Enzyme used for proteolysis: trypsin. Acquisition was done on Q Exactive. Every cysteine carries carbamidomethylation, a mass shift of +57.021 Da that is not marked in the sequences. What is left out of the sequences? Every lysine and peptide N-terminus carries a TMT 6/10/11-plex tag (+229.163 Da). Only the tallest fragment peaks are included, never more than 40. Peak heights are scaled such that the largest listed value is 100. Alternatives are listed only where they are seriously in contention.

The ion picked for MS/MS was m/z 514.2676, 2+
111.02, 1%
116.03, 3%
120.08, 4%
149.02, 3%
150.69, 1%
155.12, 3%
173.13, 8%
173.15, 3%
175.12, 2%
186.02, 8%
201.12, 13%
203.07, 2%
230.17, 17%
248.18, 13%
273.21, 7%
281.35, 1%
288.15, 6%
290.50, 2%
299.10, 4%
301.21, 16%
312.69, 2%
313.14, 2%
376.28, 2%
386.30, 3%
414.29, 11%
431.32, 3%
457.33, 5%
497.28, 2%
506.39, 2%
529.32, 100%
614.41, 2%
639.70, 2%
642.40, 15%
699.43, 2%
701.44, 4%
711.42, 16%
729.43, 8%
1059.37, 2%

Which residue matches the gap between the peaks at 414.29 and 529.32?
Peak-to-peak difference 115.03; matches aspartate (D), residue mass 115.03.

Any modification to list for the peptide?
Yes. Reportable: phosphorylation on S7.

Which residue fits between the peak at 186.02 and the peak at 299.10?
A difference of 113.08 is observed; it matches leucine or isoleucine (L/I), residue mass 113.08.

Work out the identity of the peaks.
{"y1 +S(+79.97)": 186.02, "y2 +L": 299.10, "b1 +A": 301.21, "b2 +L": 414.29, "b3 +D": 529.32, "b4 +I": 642.40, "b5 +S": 729.43, "y2-H3PO4": 201.12, "y3-H3PO4": 288.15, "b5-H2O": 711.42, "a1": 273.21, "a2": 386.30, "a4": 614.41, "a5": 701.44, "cleaved tag": 230.17}

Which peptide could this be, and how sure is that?
1. ALDISLS(+79.97) - 0.99